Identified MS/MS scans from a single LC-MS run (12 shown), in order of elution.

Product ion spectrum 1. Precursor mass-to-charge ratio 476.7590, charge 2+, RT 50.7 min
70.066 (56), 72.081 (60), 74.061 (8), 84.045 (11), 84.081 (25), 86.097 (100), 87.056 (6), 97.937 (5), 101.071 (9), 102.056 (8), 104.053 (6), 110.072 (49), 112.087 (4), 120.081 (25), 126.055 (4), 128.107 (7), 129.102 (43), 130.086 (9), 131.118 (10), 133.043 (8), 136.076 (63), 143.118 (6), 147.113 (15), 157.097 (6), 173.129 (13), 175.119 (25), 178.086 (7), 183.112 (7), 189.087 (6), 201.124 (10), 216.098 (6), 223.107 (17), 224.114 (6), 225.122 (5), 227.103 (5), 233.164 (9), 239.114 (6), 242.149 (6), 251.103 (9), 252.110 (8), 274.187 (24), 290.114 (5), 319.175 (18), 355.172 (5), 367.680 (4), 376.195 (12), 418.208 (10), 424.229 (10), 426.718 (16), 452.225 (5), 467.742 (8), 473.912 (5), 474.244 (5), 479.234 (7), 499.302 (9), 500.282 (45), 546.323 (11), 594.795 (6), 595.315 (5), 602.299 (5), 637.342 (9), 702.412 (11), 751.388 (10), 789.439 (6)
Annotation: y1 +K (147.113), y6 (546.323), y8 +GV (702.412), y9 +S (789.439), b2 +YS (251.103), y1-H2O (129.102), y1-NH3 (130.086), y2-NH3 (201.124), b3-H2O (290.114), a2 (223.107), GGT internal (216.098), imm. V (72.081), imm. T (74.061), imm. K-NH3 (84.081), imm. L/I (86.097), imm. Y (136.076)
ID: YSGVGGTLAK
Match confidence: high
Calculated monoisotopic mass: 951.5025 Da; Precursor error: +0.9 ppm; Intensity explained: 42%; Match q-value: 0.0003; Organism: Nematostella vectensis

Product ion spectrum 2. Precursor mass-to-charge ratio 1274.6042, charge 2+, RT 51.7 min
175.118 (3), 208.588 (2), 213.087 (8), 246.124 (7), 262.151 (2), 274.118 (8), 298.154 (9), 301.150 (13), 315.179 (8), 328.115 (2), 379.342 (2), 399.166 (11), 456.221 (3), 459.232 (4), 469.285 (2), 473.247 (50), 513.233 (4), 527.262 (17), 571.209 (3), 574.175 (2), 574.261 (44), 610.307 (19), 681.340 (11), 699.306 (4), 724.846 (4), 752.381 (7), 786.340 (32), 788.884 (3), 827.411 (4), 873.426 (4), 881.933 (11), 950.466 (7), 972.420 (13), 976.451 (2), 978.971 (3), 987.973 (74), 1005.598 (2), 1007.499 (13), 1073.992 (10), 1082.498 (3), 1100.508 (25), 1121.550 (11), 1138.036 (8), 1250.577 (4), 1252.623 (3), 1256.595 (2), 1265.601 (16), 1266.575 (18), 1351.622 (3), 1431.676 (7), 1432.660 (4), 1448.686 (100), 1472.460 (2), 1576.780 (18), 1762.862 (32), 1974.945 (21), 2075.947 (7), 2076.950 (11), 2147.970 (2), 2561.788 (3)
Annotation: y1 +R (175.118), y2 +S (262.151), y4 +PN (473.247), y5 +H (610.307), y6 +A (681.340), y7 +A (752.381), y9 +PT (950.466), y10 +G (1007.499), y11 +N (1121.550), y12 +E (1250.577), y13 +T (1351.622), y14 +P (1448.686), y14++ (724.846), y15 +K (1576.780), y15++ (788.884), y16 +W (1762.862), y16++ (881.933), y18 +PD (1974.945), y18++ (987.973), y20++ +GD (1073.992), y21++ +K (1138.036), b2 +SW (274.118), b4 +KG (459.232), b5 +D (574.261), b7 +PD (786.340), b8 +W (972.420), b9 +K (1100.508), b19 (2075.947), y4-NH3 (456.221), y14-NH3 (1431.676), y16-NH3++ (873.426), y18-H2O++ (978.971), b9-H2O (1082.498), a2 (246.124), precursor-H2O++ (1265.601), DP internal (213.087), KGD internal (301.150), WK internal (315.179), DPD internal (328.115), PDW internal (399.166), PDWK internal (527.262), b19 isotope (2076.950)
ID: SWKGDPDWKPTENGPTAAHPNSR
Match confidence: very high
Calculated monoisotopic mass: 2547.1891 Da; Precursor error: +1.9 ppm; Intensity explained: 90%; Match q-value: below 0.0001; Organism: Nematostella vectensis

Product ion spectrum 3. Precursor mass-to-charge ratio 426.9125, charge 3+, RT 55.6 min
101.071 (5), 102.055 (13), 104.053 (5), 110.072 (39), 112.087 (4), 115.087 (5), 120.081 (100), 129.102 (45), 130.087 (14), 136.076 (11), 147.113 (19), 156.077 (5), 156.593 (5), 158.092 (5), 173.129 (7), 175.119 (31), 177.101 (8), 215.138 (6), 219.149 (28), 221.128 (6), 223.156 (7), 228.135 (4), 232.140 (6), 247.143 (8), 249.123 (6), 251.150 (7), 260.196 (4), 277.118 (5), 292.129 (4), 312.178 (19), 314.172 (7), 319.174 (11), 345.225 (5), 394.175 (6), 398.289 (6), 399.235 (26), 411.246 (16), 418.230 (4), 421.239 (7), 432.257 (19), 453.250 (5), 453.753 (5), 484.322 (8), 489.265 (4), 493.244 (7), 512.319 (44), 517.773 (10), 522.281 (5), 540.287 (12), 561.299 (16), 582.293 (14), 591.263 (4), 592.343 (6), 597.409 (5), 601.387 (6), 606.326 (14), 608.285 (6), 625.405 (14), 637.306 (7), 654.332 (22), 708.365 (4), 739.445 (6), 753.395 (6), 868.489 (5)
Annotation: y1 +R (175.119), y2 +H (312.178), y2++ (156.593), y3 +V (411.246), y4 +E (540.287), y5 +N (654.332), b3 +RLE (399.235), b4 +L (512.319), b5 +L (625.405), b6 +N (739.445), b7 +E (868.489), y1-NH3 (158.092), y4-H2O (522.281), y5-NH3 (637.306), a4 (484.322), a5 (597.409), precursor-NH3+++ (421.239), imm. E (102.055), imm. H (110.072), imm. R-NH3 (112.087)
ID: RLELLNEVHR
Match confidence: very high
Calculated monoisotopic mass: 1277.7204 Da; Precursor error: -3.7 ppm; Intensity explained: 38%; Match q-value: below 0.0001; Organism: Nematostella vectensis
Probable second peptide in the scan: SGFELSGR (2+), giving y2 (232.140), b3 (292.129), y3 (319.174), y4 (432.257), y5 (561.299), y6 (708.365)

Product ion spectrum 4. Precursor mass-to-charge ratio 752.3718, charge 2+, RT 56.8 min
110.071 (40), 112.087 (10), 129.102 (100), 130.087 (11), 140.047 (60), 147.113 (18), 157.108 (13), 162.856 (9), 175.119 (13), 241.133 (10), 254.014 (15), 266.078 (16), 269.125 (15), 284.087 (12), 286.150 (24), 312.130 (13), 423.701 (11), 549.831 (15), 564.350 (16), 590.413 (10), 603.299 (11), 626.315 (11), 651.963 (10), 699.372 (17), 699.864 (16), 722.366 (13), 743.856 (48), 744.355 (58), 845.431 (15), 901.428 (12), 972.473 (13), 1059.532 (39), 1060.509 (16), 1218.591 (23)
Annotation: y1 +R (175.119), y5 (603.299), y7 +LE (845.431), y10 +PFE (1218.591), b2 +RE (286.150), b7 (901.428), b8 +A (972.473), y1-H2O (157.108), b2-NH3 (269.125), precursor-NH3++ (743.856), imm. H (110.071), imm. R-NH3 (112.087), precursor-NH3++ isotope (744.355)
ID: REPFELEAHYGR
Match confidence: high
Calculated monoisotopic mass: 1502.7266 Da; Precursor error: +1.6 ppm; Intensity explained: 40%; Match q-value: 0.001; Organism: Nematostella vectensis

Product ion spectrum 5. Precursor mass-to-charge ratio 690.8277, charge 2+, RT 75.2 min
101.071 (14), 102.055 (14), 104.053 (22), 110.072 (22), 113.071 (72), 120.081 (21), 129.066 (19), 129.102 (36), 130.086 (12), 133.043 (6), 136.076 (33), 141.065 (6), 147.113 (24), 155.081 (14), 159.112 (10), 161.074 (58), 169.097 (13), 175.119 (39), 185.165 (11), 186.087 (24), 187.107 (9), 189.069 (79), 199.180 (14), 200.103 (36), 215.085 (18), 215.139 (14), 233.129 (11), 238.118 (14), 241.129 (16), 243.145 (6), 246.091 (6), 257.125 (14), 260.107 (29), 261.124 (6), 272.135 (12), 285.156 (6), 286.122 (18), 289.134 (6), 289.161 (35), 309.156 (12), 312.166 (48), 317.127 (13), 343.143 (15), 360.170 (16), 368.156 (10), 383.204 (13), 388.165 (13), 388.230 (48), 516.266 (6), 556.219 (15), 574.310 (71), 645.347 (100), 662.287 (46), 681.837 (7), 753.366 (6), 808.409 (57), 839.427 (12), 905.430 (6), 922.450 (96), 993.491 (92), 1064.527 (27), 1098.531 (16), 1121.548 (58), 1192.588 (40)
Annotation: y1 +R (175.119), y2 +N (289.161), y3 +V (388.230), y4 +W (574.310), y5 +A (645.347), y6 +Y (808.409), y7 +N (922.450), y8 +A (993.491), y9 +A (1064.527), y10 +G (1121.548), y11 +A (1192.588), b2 +GM (189.069), b3 +A (260.107), b4 +G (317.127), b5 +A (388.165), y2-NH3 (272.135), y7-NH3 (905.430), b7-NH3 (556.219), a2 (161.074), a4 (289.134), a5 (360.170), AG-CO internal (101.071), AG internal (129.066), AN internal (186.087), AGA internal (200.103), AAN internal (257.125), imm. M (104.053), imm. Y (136.076)
ID: GMAGAANYAWVNR
Match confidence: very high
Calculated monoisotopic mass: 1379.6405 Da; Precursor error: +0.3 ppm; Intensity explained: 64%; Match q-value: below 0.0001

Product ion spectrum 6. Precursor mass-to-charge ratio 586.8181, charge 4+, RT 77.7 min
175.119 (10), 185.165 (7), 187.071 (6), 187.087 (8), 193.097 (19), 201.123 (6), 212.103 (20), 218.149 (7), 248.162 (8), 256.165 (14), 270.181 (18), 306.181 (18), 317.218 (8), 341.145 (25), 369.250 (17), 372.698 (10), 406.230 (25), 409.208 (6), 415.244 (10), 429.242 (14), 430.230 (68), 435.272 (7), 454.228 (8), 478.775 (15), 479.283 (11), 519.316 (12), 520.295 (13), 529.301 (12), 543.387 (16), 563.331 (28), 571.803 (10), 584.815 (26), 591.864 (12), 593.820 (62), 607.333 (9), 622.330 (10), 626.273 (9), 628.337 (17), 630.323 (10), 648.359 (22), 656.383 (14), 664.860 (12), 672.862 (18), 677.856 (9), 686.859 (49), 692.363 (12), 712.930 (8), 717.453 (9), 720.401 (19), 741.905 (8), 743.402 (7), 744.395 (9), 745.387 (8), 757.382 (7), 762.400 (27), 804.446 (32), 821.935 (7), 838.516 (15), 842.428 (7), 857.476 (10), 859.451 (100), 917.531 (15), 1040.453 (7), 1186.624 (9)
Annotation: y2 +TK (248.162), y4 +SA (406.230), y5 +I (519.316), y6 +E (648.359), y7 +N (762.400), y8 +P (859.451), y8++ (430.230), b5 (607.333), b6 +H (744.395), b6++ (372.698), b7 +I (857.476), b7++ (429.242), b8++ +V (478.775), b9++ +T (529.301), b10 +E (1186.624), b10++ (593.820), b11++ +W (686.859), b12++ +I (743.402), y8-NH3 (842.428), b9-H2O++ (520.295), b10-H2O++ (584.815), b11-H2O++ (677.856), VT internal (201.123), PN internal (212.103), PNE internal (341.145), IPNE internal (454.228)
ID: HKNNIHIVTEWIPNEISATK
Match confidence: very high
Calculated monoisotopic mass: 2343.2335 Da; Precursor error: +4.2 ppm; Intensity explained: 55%; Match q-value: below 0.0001; Organism: Nematostella vectensis

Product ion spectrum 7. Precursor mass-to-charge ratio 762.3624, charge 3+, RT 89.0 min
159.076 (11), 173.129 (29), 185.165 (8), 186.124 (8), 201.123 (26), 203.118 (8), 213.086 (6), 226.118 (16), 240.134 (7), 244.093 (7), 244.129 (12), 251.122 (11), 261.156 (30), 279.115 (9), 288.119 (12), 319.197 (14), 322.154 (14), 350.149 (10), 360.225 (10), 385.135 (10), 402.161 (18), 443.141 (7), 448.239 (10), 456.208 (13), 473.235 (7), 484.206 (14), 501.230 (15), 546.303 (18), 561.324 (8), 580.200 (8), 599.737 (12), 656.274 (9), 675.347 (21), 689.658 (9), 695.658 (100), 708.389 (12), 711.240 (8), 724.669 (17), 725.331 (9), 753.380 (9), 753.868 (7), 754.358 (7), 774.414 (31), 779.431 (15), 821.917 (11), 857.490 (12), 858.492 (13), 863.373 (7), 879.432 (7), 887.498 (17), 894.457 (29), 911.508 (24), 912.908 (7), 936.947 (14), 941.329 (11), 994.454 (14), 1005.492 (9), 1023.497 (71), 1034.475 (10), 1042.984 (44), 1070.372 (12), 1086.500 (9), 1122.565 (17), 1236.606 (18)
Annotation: y2 +NK (261.156), y3 +V (360.225), y4 +W (546.303), y5 +E (675.347), y6 +V (774.414), y7 +I (887.498), y12++ (753.380), y13++ +H (821.917), y14++ +D (879.432), y15++ +D (936.947), y16++ +D (994.454), y17++ +P (1042.984), y17+++ (695.658), y18++ +S (1086.500), y18+++ (724.669), b2 +LS (201.123), y2-NH3 (244.129), y17-NH3++ (1034.475), a2 (173.129), PDDD internal (443.141), PDDDH internal (580.200), PDDDHM internal (711.240)
ID: LSPDDDHMTEEKIVEWVNK
Match confidence: very high
Calculated monoisotopic mass: 2284.0682 Da; Precursor error: -1.2 ppm; Intensity explained: 45%; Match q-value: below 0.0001; Organism: Nematostella vectensis

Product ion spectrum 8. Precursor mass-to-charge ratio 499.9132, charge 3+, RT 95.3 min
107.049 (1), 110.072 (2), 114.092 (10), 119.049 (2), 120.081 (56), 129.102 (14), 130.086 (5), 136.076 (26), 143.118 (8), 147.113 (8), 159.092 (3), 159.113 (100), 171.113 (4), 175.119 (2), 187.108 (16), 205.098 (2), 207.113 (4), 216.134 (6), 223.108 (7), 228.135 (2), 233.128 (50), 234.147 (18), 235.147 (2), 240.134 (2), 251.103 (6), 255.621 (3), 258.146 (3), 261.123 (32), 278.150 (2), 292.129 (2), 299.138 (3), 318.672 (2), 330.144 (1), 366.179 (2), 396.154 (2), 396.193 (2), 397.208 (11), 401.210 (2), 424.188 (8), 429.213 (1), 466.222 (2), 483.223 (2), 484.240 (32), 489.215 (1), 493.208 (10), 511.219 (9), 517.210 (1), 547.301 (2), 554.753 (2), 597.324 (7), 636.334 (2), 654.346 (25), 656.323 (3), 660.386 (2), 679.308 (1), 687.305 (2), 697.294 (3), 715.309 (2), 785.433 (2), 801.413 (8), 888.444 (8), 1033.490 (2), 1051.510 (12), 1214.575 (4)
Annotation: y1 +K (147.113), y2 +S (234.147), y3 +Y (397.208), y4 +S (484.240), y5 +L (597.324), y6 +G (654.346), y7 +F (801.413), y7++ (401.210), y8 +S (888.444), y9 +Y (1051.510), y10 +Y (1214.575), y11++ +P (656.323), b2 +SV (187.108), y1-H2O (129.102), y1-NH3 (130.086), y2-H2O (216.134), y6-H2O (636.334), y6-H2O++ (318.672), y9-H2O (1033.490), b4-H2O (429.213), b6-H2O (679.308), a2 (159.113), GL-CO internal (143.118), GL internal (171.113), FG internal (205.098), YS-CO internal (223.108), PY-CO internal (233.128), GLS-H2O internal (240.134), YS internal (251.103), GLS internal (258.146), PY internal (261.123), SFG internal (292.129), PYY internal (424.188), PYYS internal (511.219), PYYSFG internal (715.309), imm. F (120.081), imm. Y (136.076)
ID: SVPYYSFGLSYSK
Match confidence: very high
Calculated monoisotopic mass: 1496.7187 Da; Precursor error: -0.7 ppm; Intensity explained: 88%; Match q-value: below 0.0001; Organism: Nematostella vectensis

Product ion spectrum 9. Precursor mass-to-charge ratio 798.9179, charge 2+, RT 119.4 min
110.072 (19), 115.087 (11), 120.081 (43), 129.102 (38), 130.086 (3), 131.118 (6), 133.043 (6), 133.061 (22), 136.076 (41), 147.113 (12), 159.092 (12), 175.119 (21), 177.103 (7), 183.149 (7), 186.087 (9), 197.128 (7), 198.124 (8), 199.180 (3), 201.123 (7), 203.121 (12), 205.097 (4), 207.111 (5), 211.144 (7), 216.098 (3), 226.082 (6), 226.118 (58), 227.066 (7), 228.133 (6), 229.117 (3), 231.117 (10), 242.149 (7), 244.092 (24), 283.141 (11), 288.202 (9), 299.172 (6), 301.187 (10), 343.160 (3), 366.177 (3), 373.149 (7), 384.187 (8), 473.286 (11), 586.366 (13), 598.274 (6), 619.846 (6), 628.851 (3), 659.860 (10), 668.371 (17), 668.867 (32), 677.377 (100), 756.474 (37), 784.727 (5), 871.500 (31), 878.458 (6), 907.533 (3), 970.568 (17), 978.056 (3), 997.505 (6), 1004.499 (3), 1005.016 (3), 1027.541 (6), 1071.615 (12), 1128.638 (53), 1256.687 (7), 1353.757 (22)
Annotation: y1 +R (175.119), y2 +L (288.202), y4 +NA (473.286), y5 +L (586.366), y7 +GL (756.474), y8 +D (871.500), y9 +V (970.568), y10 +T (1071.615), y11 +G (1128.638), y12 +Q (1256.687), y12++ (628.851), y13 +P (1353.757), y13++ (677.377), b2 +DQ (244.092), y12-H2O++ (619.846), y13-H2O++ (668.371), y13-NH3++ (668.867), b2-H2O (226.082), b2-NH3 (227.066), a2 (216.098), QG internal (186.087), QP-CO internal (198.124), TV internal (201.123), QP internal (226.118), LN internal (228.133), PQG internal (283.141), LNA internal (299.172), PQGT internal (384.187)
ID: DQPQGTVDGLLNALR
Match confidence: very high
Calculated monoisotopic mass: 1595.8267 Da; Precursor error: -3.4 ppm; Intensity explained: 60%; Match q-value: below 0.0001; Organism: Nematostella vectensis

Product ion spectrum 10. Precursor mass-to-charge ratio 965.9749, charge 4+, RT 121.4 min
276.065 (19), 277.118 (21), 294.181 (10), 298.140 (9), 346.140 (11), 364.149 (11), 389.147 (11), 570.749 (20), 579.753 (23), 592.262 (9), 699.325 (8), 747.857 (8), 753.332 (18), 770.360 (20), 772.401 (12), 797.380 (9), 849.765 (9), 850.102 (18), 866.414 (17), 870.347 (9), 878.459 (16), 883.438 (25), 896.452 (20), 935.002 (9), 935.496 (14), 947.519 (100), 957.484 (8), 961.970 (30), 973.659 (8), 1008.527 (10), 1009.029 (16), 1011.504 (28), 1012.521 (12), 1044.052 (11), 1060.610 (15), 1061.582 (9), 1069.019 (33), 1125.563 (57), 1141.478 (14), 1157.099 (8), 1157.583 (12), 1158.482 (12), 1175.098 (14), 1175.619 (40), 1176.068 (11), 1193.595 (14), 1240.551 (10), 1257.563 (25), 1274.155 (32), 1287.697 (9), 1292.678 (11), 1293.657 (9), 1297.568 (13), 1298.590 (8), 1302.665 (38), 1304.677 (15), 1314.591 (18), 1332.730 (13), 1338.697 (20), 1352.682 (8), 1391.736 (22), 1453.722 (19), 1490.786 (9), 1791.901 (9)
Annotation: y12 (1332.730), y16 (1791.901), y16++ (896.452), y17++ +M (961.970), y18++ +V (1011.504), y19++ +D (1069.019), y20++ +L (1125.563), y21++ +V (1175.098), y23++ +PT (1274.155), y23+++ (849.765), y24++ +G (1302.665), b6 (699.325), b7 +A (770.360), b8 +L (883.438), b10 +C(+57.02)D (1158.482), b10++ (579.753), b11 +V (1257.563), b12 +G (1314.591), y24-H2O++ (1293.657), b7-NH3 (753.332), b8-NH3 (866.414), b10-NH3 (1141.478), b10-H2O++ (570.749), b11-NH3 (1240.551), b12-NH3 (1297.568), b15-H2O++ (797.380), b22-H2O++ (1176.068), C(+57.02)D internal (276.065), DVM internal (346.140), LC(+57.02)D internal (389.147), y23+++ isotope (850.102)
ID: QFTHNAALC(+57.02)DVGPTVLDVMGLEC(+57.02)PKEMTGTSLLQK
Match confidence: high
Calculated monoisotopic mass: 3859.8617 Da; Precursor error: +2.3 ppm; Intensity explained: 54%; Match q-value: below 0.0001; Organism: Nematostella vectensis

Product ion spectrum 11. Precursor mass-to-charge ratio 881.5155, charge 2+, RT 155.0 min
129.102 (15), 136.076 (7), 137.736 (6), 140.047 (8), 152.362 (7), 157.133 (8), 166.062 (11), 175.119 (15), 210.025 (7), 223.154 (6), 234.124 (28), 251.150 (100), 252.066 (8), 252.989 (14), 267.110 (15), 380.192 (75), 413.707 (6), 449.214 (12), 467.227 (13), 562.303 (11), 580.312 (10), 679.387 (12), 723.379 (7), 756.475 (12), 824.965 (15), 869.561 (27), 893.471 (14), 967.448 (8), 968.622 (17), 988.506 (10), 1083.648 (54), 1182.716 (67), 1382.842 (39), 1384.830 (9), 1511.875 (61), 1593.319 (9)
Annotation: y1 +R (175.119), y6 (756.475), y7 +I (869.561), y8 +V (968.622), y9 +D (1083.648), y10 +V (1182.716), y12 +SI (1382.842), y13 +E (1511.875), y14++ +H (824.965), b2 +LH (251.150), b3 +E (380.192), b4 +S (467.227), b5 +I (580.312), b6 +V (679.387), b8 +DV (893.471), b4-H2O (449.214), b5-H2O (562.303), a2 (223.154), HE internal (267.110)
ID: LHESIVDVIINLLQR
Match confidence: very high
Calculated monoisotopic mass: 1761.0149 Da; Precursor error: +0.9 ppm; Intensity explained: 77%; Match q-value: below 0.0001; Organism: Nematostella vectensis

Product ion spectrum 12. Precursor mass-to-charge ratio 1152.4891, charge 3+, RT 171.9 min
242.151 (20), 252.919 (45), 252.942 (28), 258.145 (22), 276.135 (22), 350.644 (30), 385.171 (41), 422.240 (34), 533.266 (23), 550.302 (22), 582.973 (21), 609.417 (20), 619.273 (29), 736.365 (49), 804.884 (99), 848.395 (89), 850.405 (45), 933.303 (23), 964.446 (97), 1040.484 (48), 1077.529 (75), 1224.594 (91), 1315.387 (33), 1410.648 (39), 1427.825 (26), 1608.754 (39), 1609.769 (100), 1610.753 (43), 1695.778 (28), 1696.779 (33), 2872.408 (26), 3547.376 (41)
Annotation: y3 +FQK (422.240), y4 +Q (550.302), y6 +AD (736.365), y7 +N (850.405), y8 +N (964.446), y9 +L (1077.529), y10 +F (1224.594), y12 +GE (1410.648), y14 +PT (1608.754), y14++ (804.884), y15 +S (1695.778), y15++ (848.395), y2-NH3 (258.145), y4-NH3 (533.266), b9-NH3 (933.303), FQ internal (276.135), PTGE internal (385.171), y15 isotope (1696.779)
ID: GLC(+57.02)GDM(+15.99)NGEQYDEFQSPTGEFLNNADQFQK
Match confidence: high
Calculated monoisotopic mass: 3454.4354 Da; Precursor error: +2.9 ppm; Intensity explained: 63%; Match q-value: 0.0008; Organism: Nematostella vectensis

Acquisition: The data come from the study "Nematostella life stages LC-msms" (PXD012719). The sample under study is from Nematostella vectensis. The protease here was trypsin. How were the spectra acquired? On Q Exactive, using HCD.